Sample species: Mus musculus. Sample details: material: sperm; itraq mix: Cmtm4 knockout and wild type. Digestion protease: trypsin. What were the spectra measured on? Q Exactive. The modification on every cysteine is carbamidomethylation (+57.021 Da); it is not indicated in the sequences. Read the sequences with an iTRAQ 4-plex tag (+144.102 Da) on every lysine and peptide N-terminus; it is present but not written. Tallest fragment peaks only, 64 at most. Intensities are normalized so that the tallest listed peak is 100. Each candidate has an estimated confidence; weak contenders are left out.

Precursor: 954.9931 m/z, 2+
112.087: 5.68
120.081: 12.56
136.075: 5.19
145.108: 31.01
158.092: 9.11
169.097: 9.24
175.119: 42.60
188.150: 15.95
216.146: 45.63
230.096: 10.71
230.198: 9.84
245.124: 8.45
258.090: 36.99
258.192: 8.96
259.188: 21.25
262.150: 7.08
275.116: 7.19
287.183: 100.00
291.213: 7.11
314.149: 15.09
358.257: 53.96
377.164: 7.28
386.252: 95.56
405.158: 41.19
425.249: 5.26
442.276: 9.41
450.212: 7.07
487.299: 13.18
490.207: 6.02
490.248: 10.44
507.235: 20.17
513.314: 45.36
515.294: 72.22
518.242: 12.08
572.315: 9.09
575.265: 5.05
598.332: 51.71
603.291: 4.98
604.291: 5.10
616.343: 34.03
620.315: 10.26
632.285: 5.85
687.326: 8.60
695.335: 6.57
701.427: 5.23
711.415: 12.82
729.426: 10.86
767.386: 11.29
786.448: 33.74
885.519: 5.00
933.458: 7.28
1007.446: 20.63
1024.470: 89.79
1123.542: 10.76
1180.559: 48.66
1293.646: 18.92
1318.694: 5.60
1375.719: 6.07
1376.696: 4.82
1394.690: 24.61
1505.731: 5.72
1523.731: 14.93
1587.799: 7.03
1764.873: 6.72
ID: AAVETLGVPCFLGGMSR
Probability: 99%
Also possible: none
PTMs: only the fixed ones | Chemical formula: C80[13C]3H137N22[15N]O24S2 | Precursor error: -0.1 ppm | Intensity explained: 84% | Backbone bonds with an ion: 14 of 16 | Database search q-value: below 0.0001 | Protein match: 2-hydroxyacyl-CoA lyase 2 (Ilvbl, Q8BU33) | Residues: 306-322 | Organism: Mus musculus
Fragment ions:
112.087: 5.68 <immonium R-NH3>
120.081: 12.56 <immonium F>
136.075: 5.19 <n/a>
145.108: 31.01 <tag ion>
158.092: 9.11 <y(1)-NH3>
169.097: 9.24 <n/a>
175.119: 42.60 <y(1)>
188.150: 15.95 <a(1)>
216.146: 45.63 <b(1)>
230.096: 10.71 <internal PC-CO>
230.198: 9.84 <n/a>
245.124: 8.45 <y(2)-NH3>
258.090: 36.99 <internal PC>
258.192: 8.96 <n/a>
259.188: 21.25 <a(2)>
262.150: 7.08 <y(2)>
275.116: 7.19 <n/a>
287.183: 100.00 <b(2)>
291.213: 7.11 <n/a>
314.149: 15.09 <n/a>
358.257: 53.96 <a(3)>
377.164: 7.28 <n/a>
386.252: 95.56 <b(3)>
405.158: 41.19 <internal PCF>
425.249: 5.26 <n/a>
442.276: 9.41 <n/a>
450.212: 7.07 <y(4)>
487.299: 13.18 <a(4)>
490.207: 6.02 <y(5)-NH3>
490.248: 10.44 <n/a>
507.235: 20.17 <y(5)>
513.314: 45.36 <n/a>
515.294: 72.22 <b(4)>
518.242: 12.08 <internal PCFL>
572.315: 9.09 <n/a>
575.265: 5.05 <internal PCFLG>
598.332: 51.71 <b(5)-H2O>
603.291: 4.98 <y(6)-NH3>
604.291: 5.10 <n/a>
616.343: 34.03 <b(5)>
620.315: 10.26 <y(6)>
632.285: 5.85 <internal PCFLGG>
687.326: 8.60 <n/a>
695.335: 6.57 <n/a>
701.427: 5.23 <a(6)>
711.415: 12.82 <b(6)-H2O>
729.426: 10.86 <b(6)>
767.386: 11.29 <y(7)>
786.448: 33.74 <b(7)>
885.519: 5.00 <b(8)>
933.458: 7.28 <n/a>
1007.446: 20.63 <y(9)-NH3>
1024.470: 89.79 <y(9)>
1123.542: 10.76 <y(10)>
1180.559: 48.66 <y(11)>
1293.646: 18.92 <y(12)>
1318.694: 5.60 <n/a>
1375.719: 6.07 <n/a>
1376.696: 4.82 <n/a>
1394.690: 24.61 <y(13)>
1505.731: 5.72 <y(14)-H2O>
1523.731: 14.93 <y(14)>
1587.799: 7.03 <n/a>
1764.873: 6.72 <n/a>